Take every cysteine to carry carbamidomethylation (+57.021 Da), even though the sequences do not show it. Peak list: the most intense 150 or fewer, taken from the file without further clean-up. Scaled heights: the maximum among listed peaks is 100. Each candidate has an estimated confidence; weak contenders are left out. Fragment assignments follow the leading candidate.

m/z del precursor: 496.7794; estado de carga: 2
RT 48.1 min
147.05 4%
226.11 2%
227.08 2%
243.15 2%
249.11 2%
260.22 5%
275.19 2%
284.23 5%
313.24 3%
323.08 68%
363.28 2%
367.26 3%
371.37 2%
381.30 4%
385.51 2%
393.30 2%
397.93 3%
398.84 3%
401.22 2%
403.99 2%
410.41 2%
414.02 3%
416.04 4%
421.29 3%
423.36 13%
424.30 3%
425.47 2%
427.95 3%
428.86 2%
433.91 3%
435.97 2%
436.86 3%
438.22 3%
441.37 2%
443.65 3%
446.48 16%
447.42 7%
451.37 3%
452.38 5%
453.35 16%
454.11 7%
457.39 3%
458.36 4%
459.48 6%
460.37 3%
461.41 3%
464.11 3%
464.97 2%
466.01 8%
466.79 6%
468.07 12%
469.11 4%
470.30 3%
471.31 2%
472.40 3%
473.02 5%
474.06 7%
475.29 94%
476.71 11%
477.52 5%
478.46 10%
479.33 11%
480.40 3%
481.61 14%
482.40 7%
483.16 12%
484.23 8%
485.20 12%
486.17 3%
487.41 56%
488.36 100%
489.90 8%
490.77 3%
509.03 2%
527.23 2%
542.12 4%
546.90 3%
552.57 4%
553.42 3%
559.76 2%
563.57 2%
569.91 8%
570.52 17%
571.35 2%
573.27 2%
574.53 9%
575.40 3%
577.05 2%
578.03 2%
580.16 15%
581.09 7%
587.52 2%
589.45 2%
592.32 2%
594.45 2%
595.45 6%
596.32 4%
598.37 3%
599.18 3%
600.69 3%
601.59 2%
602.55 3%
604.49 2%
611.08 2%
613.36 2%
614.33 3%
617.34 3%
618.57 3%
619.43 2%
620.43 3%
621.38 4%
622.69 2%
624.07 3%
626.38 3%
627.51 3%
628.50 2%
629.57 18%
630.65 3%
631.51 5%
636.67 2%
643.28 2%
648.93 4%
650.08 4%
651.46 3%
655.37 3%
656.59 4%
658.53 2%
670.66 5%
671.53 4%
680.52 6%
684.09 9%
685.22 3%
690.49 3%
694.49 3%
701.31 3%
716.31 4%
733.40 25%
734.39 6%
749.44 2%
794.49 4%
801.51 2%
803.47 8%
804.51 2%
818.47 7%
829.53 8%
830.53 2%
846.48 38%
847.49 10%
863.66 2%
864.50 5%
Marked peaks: 260.22 y_2, 313.24 b_2, 423.36 y_3, 487.41 p-H2O++, 570.52 b_4, 571.35 b_4 isotope, 733.40 b_5, 734.39 b_5 isotope, 829.53 b_6-NH3, 830.53 b_6-NH3 isotope, 846.48 b_6, 847.49 b_6 isotope
Possible peptides:
1. (+43.01)-LRQEYLK (confidence 0.80)
Observed mass: 991.544 Da

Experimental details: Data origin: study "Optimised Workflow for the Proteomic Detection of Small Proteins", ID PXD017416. Origin (species): Bacillus subtilis subsp. subtilis str. 168. Sample conditions: strain: 168 trp+; material: cells; extract: Lys-C digest; method: LTQ Orbitrap Elite, CID. Tandem mass spectra were obtained by CID. The fragment scans are low resolution (about ±0.5 m/z).